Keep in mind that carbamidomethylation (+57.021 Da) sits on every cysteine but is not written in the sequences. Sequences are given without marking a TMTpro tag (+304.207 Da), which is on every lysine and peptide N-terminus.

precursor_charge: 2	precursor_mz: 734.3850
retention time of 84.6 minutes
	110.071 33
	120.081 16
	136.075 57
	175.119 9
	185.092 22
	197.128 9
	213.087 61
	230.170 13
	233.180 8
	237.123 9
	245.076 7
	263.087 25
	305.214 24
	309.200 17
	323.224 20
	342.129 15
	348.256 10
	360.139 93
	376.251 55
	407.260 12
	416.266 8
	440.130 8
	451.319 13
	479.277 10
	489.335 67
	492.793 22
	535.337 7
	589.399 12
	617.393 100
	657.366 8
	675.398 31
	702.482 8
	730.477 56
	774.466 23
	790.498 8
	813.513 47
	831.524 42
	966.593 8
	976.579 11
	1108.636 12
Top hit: AIQLTYNPDE, 99%
Modified residues: only the fixed ones
Molecular formula: C59[13C]7H103N13[15N]2O22
Monoisotopic mass: 1466.7578 Da
Mass error: -1.6 ppm
Explained intensity: 71%
Backbone bonds with an ion: 7 of 9
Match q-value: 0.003
Species: Homo sapiens
Measured neutral mass: 1466.755 Da
Specificity: one end was not made by the enzyme
Order taken from the database: Y6-N7, D9-E10
Identified fragments: 263.087 y2 +DE, 360.139 y3 +P, 376.251 b1 +A, 489.335 b2 +I, 617.393 b3 +Q, 730.477 b4 +L, 831.524 b5 +T, 1108.636 b7 +YN, 245.076 y2-H2O, 342.129 y3-H2O, 813.513 b5-H2O, 976.579 b6-H2O, 348.256 a1, 589.399 a3, 702.482 a4, 185.092 internal PD-CO, 213.087 internal PD, 136.075 Imm-Y, 305.214 tag ion

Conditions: Biological source: Homo sapiens. The proteins underwent trypsin digestion. Instrument used: Orbitrap Exploris 480. Fragmentation used: HCD.